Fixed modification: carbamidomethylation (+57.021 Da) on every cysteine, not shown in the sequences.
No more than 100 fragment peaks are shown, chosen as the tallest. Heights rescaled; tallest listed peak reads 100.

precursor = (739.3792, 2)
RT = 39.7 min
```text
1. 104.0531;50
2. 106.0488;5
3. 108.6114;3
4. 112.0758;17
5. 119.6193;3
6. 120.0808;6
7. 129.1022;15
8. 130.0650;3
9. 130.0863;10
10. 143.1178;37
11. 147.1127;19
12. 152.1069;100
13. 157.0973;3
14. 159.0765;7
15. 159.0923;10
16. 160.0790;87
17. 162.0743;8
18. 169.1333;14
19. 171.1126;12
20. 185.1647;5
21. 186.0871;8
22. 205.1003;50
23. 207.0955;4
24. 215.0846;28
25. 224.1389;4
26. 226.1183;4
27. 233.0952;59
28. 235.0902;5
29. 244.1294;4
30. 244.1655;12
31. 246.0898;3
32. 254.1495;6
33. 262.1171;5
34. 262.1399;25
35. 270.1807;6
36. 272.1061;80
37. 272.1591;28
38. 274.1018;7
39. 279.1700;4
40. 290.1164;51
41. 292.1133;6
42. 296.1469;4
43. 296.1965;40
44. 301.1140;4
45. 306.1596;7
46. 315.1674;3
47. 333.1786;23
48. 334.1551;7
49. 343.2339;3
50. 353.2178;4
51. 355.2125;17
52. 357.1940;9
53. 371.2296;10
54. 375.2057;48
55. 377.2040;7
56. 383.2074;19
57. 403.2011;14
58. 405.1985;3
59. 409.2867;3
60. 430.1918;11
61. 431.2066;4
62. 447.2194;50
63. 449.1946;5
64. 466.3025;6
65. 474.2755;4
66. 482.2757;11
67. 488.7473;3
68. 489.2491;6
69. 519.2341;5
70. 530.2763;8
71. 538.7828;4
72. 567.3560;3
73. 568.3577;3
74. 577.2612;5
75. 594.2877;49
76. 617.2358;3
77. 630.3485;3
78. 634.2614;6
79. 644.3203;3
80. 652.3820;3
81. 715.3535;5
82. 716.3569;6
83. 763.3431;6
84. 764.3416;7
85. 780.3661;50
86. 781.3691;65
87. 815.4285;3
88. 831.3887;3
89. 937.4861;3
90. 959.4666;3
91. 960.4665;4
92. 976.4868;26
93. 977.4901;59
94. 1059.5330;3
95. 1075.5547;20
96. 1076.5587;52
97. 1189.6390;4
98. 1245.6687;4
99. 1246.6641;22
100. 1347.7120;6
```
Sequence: MTGIVK[+68.0262]WFNADK - more likely than not; MTGLVK[+68.0262]WFNADK - less likely
These differ only by I and L, which have the same mass.
Observed mass: 1476.744 Da
Labelled peaks for the first candidate:
147.1127	y1
262.1399	y2
333.1786	y3
447.2194	y4
594.2877	y5
780.3661	y6
976.4868	y7
488.7473	y7++
1075.5547	y8
1245.6687	y10
233.0952	b2
290.1164	b3
403.2011	b4
129.1022	y1-H2O
130.0863	y1-NH3
244.1294	y2-H2O
315.1674	y3-H2O
430.1918	y4-NH3
577.2612	y5-NH3
763.3431	y6-NH3
959.4666	y7-NH3
215.0846	b2-H2O
272.1061	b3-H2O
205.1003	a2
375.2057	a4
143.1178	int GI-CO
159.0765	int TG
171.1126	int GI
186.0871	int NA
254.1495	int TGI-H2O
262.1171	int FN
270.1807	int GIV
272.1591	int TGI
296.1965	int VK[+68.0262]
301.1140	int NAD
306.1596	int WF-CO
334.1551	int WF
355.2125	int K[+68.0262]W-CO
371.2296	int TGIV
383.2074	int K[+68.0262]W
466.3025	int GIVK[+68.0262]
482.2757	int VK[+68.0262]W
519.2341	int WFNA
530.2763	int K[+68.0262]WF
644.3203	int K[+68.0262]WFN
104.0531	imm. M
120.0808	imm. F
159.0923	imm. W
960.4665	y7-NH3 13C

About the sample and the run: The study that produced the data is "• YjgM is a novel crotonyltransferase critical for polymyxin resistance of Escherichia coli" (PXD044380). Organism(s): Escherichia coli. Conditions of this sample: material: whole-cell protein; genotype: wild type; extract: crotonyl-lysine peptide enrichment. Digestion protease: trypsin. Instrument: Q Exactive, HCD.